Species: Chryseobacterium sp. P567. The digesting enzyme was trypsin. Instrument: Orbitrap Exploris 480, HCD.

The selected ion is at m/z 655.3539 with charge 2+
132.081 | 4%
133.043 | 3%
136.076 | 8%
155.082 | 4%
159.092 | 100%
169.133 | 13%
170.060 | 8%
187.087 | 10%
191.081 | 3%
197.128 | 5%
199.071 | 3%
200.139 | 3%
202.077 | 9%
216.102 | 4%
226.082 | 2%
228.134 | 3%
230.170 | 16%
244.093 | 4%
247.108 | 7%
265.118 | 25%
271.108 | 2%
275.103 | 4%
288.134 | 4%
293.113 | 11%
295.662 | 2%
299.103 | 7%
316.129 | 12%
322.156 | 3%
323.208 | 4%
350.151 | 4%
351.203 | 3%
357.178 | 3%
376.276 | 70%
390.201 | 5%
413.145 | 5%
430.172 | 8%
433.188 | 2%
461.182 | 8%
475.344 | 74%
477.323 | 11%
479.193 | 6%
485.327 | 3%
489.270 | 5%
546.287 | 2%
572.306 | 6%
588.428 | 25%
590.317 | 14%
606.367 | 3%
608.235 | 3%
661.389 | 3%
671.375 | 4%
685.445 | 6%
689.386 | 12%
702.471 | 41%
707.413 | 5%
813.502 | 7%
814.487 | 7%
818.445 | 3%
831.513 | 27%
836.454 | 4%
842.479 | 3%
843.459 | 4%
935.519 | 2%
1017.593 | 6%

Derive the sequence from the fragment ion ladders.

The neutral mass of the precursor (m/z 655.3539, 2+) is 1308.693 Da.

Start at 19.018 (water plus a proton) and follow the y series from the C-terminus:
y1 376.276: +357.258 = K(+229.16)
y2 475.344: +99.068 = V
y3 588.428: +113.084 = L/I
y4 702.471: +114.043 = N
y5 831.513: +129.042 = E
y6 1017.593: +186.080 = W
Gap from the last y ion to MH+: 292.11 = possibly E + Y

From a start of one proton (1.007), the b ions read from the N-terminal end:
b2 293.113: +292.106 = possibly E + Y
b3 479.193: +186.080 = W
b4 608.235: +129.042 = E

Sequence with mass gaps: [292.106]WENLVK(tmt). L is written for L/I.

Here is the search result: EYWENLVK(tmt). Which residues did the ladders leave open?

292.106 = EY (calculated 292.106)
Peptide mass: 1308.692 Da (calculated).

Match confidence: confident, 99%
What each peak is: 136.076 [imm. Y] | 159.092 [imm. W] | 200.139 [NL-CO internal] | 226.082 [EN-H2O internal] | 228.134 [NL internal] | 230.170 [whole tag] | 244.093 [EN internal] | 265.118 [a2] | 275.103 [b2-H2O] | 288.134 [WE-CO internal] | 293.113 [b2] | 316.129 [WE internal] | 322.156 [YW-CO internal] | 350.151 [YW internal] | 357.178 [ENL internal] | 376.276 [y1] | 430.172 [WEN internal] | 461.182 [b3-H2O] | 475.344 [y2] | 479.193 [b3] | 588.428 [y3] | 608.235 [b4] | 685.445 [y4-NH3] | 702.471 [y4] | 813.502 [y5-H2O] | 814.487 [y5-NH3] | 831.513 [y5] | 1017.593 [y6]